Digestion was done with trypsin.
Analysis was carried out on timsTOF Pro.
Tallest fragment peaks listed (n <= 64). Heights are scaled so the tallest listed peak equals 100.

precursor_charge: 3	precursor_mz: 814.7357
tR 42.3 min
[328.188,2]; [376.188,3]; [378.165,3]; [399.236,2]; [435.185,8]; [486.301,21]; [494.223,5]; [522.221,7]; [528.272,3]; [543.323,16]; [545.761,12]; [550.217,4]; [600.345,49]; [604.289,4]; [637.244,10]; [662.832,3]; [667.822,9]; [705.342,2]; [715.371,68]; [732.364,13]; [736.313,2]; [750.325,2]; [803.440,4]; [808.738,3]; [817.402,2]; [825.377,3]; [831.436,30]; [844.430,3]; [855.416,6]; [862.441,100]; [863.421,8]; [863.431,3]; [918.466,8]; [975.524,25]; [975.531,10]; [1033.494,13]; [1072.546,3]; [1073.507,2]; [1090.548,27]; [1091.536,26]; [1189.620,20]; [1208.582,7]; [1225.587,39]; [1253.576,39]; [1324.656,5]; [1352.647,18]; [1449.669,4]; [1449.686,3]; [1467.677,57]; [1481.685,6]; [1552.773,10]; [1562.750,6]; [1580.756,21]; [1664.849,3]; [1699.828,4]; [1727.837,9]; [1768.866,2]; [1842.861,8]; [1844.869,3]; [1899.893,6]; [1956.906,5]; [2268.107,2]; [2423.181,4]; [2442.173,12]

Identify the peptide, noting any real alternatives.
LREEGFVSDGYVDIFDGGPTLR
Reliability: near certain, 99%
Other candidates: n/a

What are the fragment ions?
862.441  y(8)
715.371  y(7)
1467.677  b(13)
600.345  y(6)
1253.576  b(11)
1225.587  a(11)
831.436  b(7)
1090.548  y(10)
975.524  y(9)
1580.756  b(14)
486.301  y(4)
1189.620  y(11)
1352.647  b(12)
543.323  y(5)
1033.494  b(9)
732.364  b(6)
545.761  b(10) 2+
1727.837  b(15)
667.822  b(12)-H2O 2+
435.185  int(DGYV)
918.466  b(8)
1842.861  b(16)
1899.893  b(17)
1562.750  b(14)-H2O
855.416  b(15)-H2O 2+
1324.656  a(12)
1956.906  b(18)
803.440  a(7)
1449.669  b(13)-H2O
1699.828  a(15)
808.738  parent-H2O 3+
376.188  int(DIF)
1072.546  y(10)-H2O
844.430  y(8)-H2O
528.272  b(4)
378.165  int(YVD)
2268.107  b(21)
328.188  int(VDI)
399.236  b(3)

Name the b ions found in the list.
b3, b4, b6, b7, b8, b9, b10, b11, b12, b13, b14, b15, b16, b17, b18 and b21.

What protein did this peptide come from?
Arginine N-succinyltransferase, beta chain (CCNA_00617, A0A0H3C7E0), residues 251 to 272.

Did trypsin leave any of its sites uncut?
Yes; the enzyme missed 1, after R2.